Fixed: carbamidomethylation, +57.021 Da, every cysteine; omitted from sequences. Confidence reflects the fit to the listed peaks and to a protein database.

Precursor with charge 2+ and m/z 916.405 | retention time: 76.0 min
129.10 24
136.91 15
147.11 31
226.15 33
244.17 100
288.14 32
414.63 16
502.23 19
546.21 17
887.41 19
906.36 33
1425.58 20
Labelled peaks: {"147.11": "y1", "244.17": "y2", "887.41": "y7", "129.10": "y1-H2O", "226.15": "y2-H2O", "288.14": "b3-H2O", "1425.58": "b12-CH4SO"}
Best hit: GTFMM(+15.99)VFDHYEDVPK
Confidence in the match: outside chance, 35%
Could also be: GTFM(+15.99)MVFDHYEDVPK (outside chance, 25%); anything else (uncertain, 40%)

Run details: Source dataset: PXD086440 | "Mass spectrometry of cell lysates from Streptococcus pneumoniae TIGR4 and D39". The study covers Streptococcus pneumoniae TIGR4 and Streptococcus pneumoniae D39. Sample conditions: strain: D39; genotype: wild type; material: cell lysate; extract: size-exclusion fractions 4-5, >10 kDa, SDS-PAGE band. Digestion protease: trypsin. Instrument for these spectra: Q Exactive HF.